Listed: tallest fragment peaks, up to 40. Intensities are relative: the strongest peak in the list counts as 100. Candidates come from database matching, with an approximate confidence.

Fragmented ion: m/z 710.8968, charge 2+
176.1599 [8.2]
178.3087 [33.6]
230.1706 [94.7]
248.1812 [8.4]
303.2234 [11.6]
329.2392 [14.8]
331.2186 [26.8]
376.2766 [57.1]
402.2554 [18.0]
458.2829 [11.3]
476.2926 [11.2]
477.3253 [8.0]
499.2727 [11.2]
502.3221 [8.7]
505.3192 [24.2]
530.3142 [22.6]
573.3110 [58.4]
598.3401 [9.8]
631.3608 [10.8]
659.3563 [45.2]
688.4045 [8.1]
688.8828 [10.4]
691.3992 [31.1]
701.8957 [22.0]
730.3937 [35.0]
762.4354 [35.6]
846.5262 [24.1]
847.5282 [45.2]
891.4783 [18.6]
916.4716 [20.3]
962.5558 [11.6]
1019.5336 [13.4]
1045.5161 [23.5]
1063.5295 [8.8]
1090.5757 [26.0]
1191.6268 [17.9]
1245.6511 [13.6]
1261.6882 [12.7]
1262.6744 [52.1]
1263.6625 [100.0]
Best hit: (+229.16)-TAQEAWEK(+229.16)
Estimated probability: 0.99
Mods: a TMT 6/10/11-plex tag on the N-terminus and a TMT 6/10/11-plex tag on K8
Explained intensity: 53%
Bonds covered: 7 of 7
From protein: Protein CURVATURE THYLAKOID 1B, chloroplastic (CURT1B, Q8LCA1)
Protein positions: 89-96
Species: Arabidopsis thaliana
What each peak is: 230.1706 (tag ion); 376.2766 (y1); 659.3563 (b4); 762.4354 (y4); 730.3937 (b5); 691.3992 (y3); 331.2186 (b1); 1090.5757 (y7); 505.3192 (y2); 1045.5161 (b7); 530.3142 (b3); 701.8957 (parent-H2O^2); 916.4716 (b6); 891.4783 (y5); 402.2554 (b2); 1019.5336 (y6); 303.2234 (a1); 631.3608 (a4); 502.3221 (a3)

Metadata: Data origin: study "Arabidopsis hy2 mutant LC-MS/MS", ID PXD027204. The origin of the sample is Arabidopsis thaliana. Sample details: strain: Col-4; material: seedlings; genotype: wild type; medium: half-strength Murashige and Skoog, 1% sucrose, agar; fraction: 5. Proteins were subjected to digestion with trypsin. Fragmentation by HCD; spectra measured on Orbitrap Fusion Lumos.